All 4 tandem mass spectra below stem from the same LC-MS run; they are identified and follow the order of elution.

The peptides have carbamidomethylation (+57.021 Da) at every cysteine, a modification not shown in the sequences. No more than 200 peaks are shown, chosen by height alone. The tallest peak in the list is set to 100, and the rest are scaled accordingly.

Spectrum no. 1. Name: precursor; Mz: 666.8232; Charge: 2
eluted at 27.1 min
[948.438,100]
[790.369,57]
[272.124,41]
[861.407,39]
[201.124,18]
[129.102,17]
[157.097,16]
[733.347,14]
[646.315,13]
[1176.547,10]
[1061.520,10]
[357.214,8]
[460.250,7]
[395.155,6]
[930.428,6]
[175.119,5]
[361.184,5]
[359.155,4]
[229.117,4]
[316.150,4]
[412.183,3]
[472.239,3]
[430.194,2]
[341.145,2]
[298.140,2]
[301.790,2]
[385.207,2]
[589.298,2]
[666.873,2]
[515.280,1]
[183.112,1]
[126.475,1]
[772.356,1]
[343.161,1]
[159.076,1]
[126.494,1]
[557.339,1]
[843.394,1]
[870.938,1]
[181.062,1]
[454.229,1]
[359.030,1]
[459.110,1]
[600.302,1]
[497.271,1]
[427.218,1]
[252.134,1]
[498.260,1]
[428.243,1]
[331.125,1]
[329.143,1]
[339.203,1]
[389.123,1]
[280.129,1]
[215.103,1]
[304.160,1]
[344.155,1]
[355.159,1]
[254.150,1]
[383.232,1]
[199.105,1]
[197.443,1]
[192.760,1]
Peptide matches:
  GVDISAGSGEVGER [99%]
Annotated peaks:
a2+ 129.102
b2+ 157.097
int SA 159.076
y1+ 175.119
int IS-H2O 183.112
int IS 201.124
int VD 215.103
int DI 229.117
b3+ 272.124
int DIS-H2O 298.140
y2+ 304.160
int DIS 316.150
int GSGE 331.125
int GEVG 343.161
y3-NH3+ 344.155
a4+ 357.214
y3+ 361.184
b4+ 385.207
b5-H2O+ 454.229
y4+ 460.250
b5+ 472.239
y5+ 589.298
b7+ 600.302
y6+ 646.315
y7+ 733.347
y8-H2O+ 772.356
y8+ 790.369
y9-H2O+ 843.394
y9+ 861.407
y10-H2O+ 930.428
y10+ 948.438
y11+ 1061.520
y12+ 1176.547

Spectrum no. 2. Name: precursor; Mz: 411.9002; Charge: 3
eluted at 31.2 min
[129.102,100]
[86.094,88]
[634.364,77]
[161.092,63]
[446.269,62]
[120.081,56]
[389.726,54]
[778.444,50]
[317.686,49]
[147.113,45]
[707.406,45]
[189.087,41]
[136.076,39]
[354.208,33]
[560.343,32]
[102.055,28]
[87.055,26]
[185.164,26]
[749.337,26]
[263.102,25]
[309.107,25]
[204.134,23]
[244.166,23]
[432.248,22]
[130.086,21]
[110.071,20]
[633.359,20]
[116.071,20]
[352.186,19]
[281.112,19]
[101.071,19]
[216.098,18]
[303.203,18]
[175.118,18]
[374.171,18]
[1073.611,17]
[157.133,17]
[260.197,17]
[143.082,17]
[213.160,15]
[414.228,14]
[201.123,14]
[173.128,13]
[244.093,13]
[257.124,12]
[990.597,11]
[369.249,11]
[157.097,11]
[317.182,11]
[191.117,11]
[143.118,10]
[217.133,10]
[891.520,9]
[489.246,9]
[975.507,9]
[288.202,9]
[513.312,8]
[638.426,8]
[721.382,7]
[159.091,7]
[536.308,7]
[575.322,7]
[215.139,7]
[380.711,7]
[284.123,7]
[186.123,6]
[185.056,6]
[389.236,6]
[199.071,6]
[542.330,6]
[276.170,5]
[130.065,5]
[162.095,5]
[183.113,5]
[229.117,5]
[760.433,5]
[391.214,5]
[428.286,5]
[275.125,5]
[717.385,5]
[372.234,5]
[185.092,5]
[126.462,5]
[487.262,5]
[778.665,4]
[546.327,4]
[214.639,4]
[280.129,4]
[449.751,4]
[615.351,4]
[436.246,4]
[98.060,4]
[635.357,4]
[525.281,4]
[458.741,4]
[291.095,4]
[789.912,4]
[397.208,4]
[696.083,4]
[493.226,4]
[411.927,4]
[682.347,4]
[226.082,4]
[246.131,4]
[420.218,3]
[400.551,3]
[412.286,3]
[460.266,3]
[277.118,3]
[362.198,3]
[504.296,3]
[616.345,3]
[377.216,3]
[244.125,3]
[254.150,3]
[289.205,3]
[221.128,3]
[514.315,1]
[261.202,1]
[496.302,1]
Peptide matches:
  NEVLAFKEVGK [99%]
Annotated peaks:
a1+ 87.055
Imm-E 102.055
Imm-F 120.081
y1-H2O+ 129.102
y1-NH3+ 130.086
y1+ 147.113
y2-H2O+ 186.123
y2+ 204.134
a2+ 216.098
b2-H2O+ 226.082
b2+ 244.093
y3+ 303.203
y6++ 354.208
y7++ 389.726
y4+ 432.248
y8++ 446.269
y5-H2O+ 542.330
y5+ 560.343
y6+ 707.406
y7-H2O+ 760.433
y7+ 778.444
y9+ 990.597

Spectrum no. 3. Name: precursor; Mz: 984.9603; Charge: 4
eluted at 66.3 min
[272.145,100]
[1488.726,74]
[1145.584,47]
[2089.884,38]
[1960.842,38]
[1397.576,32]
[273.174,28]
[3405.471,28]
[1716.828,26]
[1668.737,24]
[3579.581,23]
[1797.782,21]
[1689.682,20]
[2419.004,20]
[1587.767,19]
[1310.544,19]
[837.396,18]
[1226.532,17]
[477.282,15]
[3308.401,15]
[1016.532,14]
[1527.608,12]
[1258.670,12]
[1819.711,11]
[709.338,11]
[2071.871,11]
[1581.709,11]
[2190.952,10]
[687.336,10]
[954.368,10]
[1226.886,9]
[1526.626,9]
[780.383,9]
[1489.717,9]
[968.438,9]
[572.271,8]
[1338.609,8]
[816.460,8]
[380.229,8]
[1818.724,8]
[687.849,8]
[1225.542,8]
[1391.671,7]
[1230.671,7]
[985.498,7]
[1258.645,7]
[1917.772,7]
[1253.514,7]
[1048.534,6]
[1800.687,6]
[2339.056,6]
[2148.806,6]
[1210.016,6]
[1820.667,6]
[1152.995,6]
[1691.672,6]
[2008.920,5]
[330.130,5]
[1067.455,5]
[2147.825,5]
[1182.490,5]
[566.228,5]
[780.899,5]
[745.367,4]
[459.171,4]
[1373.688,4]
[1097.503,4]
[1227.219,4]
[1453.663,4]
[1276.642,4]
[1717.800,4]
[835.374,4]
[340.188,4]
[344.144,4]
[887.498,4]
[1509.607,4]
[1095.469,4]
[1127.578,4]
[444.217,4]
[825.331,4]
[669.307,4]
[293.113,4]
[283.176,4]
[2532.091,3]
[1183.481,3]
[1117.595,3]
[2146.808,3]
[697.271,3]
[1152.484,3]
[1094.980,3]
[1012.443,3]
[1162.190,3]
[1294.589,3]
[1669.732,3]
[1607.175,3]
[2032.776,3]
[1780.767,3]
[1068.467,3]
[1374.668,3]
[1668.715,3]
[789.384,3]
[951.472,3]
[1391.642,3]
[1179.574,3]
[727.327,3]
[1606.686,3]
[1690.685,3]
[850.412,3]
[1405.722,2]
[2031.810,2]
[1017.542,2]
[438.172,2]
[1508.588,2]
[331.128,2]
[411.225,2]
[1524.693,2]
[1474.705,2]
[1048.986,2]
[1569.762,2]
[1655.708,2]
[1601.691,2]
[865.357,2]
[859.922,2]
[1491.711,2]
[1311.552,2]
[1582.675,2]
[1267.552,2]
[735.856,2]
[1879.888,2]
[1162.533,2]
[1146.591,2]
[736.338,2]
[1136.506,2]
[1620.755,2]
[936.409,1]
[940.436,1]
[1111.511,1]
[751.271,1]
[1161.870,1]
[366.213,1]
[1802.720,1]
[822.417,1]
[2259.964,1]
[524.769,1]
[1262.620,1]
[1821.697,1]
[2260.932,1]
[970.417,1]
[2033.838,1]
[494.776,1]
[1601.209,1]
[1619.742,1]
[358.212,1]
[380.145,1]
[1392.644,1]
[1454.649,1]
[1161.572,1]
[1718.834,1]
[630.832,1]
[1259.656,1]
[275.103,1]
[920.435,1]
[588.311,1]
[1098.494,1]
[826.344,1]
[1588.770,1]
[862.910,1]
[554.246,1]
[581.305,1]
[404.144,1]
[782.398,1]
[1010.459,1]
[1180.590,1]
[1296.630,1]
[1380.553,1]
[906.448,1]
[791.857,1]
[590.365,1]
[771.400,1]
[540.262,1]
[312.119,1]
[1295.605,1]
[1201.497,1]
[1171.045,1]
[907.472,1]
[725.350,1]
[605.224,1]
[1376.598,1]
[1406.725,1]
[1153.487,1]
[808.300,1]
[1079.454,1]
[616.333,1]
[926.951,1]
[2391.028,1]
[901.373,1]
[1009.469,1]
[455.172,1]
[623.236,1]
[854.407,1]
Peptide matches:
  FLPPPGKPIEAEEIDDVEYESGADIEQMGAHQGDPR [99%]
Annotated peaks:
int PGK 283.176
int EAE-H2O 312.119
int EAE 330.130
int PIE 340.188
int IDD 344.144
b3+ 358.212
int YES 380.145
int PPGK 380.229
int PIEA 411.225
int HQGD 438.172
y4+ 444.217
int EAEE 459.171
int PPPGK 477.282
int PIEAE 540.262
y5+ 572.271
int PPGKPI 590.365
int PIEAEE 669.307
y6+ 709.338
y13++ 727.327
y7+ 780.383
y8+ 837.396
y9+ 968.438
y29+++ 1067.455
y10-NH3+ 1079.454
y20++ 1094.980
y21++ 1152.484
y21++ M+1 1152.995
y21++ M+2 1153.487
y22-NH3++ 1201.497
y22++ 1210.016
y11+ 1225.542
b12-H2O+ 1258.670
y12+ 1338.609
b13+ 1405.722
b13+ M+1 1406.725
y13+ 1453.663
y14+ 1524.693
y15+ 1581.709
y16+ 1668.737
y16+ M+1 1669.732
y17-NH3+ 1780.767
y17+ 1797.782
y18+ 1960.842
y19-H2O+ 2071.871
y19+ 2089.884
b21-NH3+ 2339.056
y22+ 2419.004
y23+ 2532.091
y33+ 3579.581

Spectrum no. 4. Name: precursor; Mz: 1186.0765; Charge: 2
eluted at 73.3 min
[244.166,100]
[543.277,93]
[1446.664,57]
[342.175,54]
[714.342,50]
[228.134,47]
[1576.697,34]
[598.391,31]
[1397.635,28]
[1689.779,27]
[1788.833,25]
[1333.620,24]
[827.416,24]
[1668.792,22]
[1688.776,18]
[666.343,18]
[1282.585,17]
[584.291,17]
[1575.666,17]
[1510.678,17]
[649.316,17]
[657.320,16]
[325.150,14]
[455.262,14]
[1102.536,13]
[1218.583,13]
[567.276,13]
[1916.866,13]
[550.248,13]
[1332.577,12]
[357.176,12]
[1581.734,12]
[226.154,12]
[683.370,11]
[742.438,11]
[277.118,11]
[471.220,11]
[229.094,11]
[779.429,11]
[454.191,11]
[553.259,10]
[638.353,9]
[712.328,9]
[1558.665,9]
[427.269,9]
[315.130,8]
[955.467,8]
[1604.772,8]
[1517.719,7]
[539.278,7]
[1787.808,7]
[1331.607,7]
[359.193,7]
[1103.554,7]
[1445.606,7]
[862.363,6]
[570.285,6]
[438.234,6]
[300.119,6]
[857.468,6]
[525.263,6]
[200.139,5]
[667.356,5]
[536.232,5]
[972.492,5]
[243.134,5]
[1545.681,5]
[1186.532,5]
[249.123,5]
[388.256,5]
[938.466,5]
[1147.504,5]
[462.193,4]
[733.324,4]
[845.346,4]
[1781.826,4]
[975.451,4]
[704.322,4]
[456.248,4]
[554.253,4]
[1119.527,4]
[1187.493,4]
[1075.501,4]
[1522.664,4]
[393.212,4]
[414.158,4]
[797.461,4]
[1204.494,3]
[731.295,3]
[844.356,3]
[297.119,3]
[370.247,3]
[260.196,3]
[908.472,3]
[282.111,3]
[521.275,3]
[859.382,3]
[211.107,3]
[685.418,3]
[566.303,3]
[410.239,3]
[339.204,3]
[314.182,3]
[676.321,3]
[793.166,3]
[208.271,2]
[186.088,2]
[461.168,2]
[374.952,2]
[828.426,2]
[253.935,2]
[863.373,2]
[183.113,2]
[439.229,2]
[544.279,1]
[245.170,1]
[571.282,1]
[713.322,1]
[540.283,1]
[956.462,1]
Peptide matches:
  LNNLEVLEDNDFQLGNPSDPK [99%]
Annotated peaks:
a2+ 200.139
b2-NH3+ 211.107
y2-H2O+ 226.154
b2+ 228.134
int NN 229.094
int LE 243.134
y2+ 244.166
y2+ M+1 245.170
int PSD 300.119
a3+ 314.182
b3-NH3+ 325.150
b3+ 342.175
int NLE 357.176
y3+ 359.193
int NPSD 414.158
a4+ 427.269
b4-NH3+ 438.234
b4+ 455.262
int NNLE 471.220
y5-H2O+ 525.263
y5+ 543.277
y5+ M+1 544.279
b5-H2O+ 566.303
b5-NH3+ 567.276
b5+ 584.291
y6+ 657.320
b6-NH3+ 666.343
b6+ 683.370
y7+ 714.342
b7-NH3+ 779.429
y8+ 827.416
y8+ M+1 828.426
b8-NH3+ 908.472
y9-NH3+ 938.466
y9+ 955.467
y9+ M+1 956.462
y10+ 1102.536
y12+ 1331.607
y13+ 1446.664
y14-NH3+ 1558.665
y14+ 1575.666
y15+ 1688.776
y15+ M+1 1689.779
y16+ 1787.808
y17+ 1916.866
Probable second peptide in the scan: FEGQELSAIDYM(+15.99)DDGSPIQLK, 2+, precursor 1186.55. Ions: y2+ 260.196, b2+ 277.118, y3+ 388.256, y5+ 598.391, y6+ 685.418, b6+ 704.322, y8+ 857.468, y9+ 972.492, y10+ 1119.527, y14+ 1581.734

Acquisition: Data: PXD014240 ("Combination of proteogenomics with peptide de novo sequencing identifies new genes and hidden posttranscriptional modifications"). The sample originates from Sordaria macrospora. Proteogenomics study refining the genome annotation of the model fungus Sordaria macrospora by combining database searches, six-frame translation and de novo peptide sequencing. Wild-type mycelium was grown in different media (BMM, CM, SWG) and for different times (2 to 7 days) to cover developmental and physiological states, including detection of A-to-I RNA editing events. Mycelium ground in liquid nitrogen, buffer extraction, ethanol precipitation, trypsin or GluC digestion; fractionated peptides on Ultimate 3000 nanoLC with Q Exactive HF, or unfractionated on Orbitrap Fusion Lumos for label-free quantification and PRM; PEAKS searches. Sample details: strain: R19027 (wild type); genotype: wild type; genome: PRJNA391581; material: mycelium; time: 7 days; medium: BMM liquid medium; method: trypsin digestion, pH 8. The proteins had been digested by trypsin.